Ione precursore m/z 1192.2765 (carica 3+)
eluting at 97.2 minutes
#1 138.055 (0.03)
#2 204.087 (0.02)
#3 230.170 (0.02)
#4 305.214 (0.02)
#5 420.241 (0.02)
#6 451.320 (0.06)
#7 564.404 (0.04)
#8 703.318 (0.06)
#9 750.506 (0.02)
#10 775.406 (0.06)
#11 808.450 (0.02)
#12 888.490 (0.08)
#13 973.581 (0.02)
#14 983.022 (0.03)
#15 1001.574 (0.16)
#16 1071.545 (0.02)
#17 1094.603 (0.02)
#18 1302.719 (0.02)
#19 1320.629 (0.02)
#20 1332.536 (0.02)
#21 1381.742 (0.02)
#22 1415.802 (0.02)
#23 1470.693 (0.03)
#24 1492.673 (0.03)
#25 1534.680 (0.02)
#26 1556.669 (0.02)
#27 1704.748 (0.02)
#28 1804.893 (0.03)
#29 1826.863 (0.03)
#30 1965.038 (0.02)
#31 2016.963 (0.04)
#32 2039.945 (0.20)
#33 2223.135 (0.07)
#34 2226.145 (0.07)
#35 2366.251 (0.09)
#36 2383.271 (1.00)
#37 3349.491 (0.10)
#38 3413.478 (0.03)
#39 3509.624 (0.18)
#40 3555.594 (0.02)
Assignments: 305.214 intact tag | 451.320 y_1 | 564.404 y_2 | 750.506 y_4 | 775.406 b_4 | 888.490 b_5 | 973.581 a_6 | 1001.574 b_6 | 1094.603 y_7 | 1302.719 b_9 | 1415.802 b_10
Proposed peptides:
* [TMTpro]-HFADLLPGFLQAVNDSC[Carbamidomethyl]YQNDDSVLK[TMTpro] - strong
Theoretical neutral mass: 3573.8059 Da | Precursor mass error: +0.5 ppm | Share of listed intensity explained: 18% | Cleavages seen: 9 of 25 | Measured neutral mass: 3573.808 Da

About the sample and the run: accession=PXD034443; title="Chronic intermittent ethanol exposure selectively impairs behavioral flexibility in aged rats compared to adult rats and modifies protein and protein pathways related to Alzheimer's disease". The analysed material came from Rattus norvegicus. Recorded for this sample: material: hippocampus; time: aged (70 weeks old at start); tmt mix: ethanol gavage and water gavage rats; fraction: 12. Peptides were generated by digestion with trypsin. Recorded on Q Exactive HF.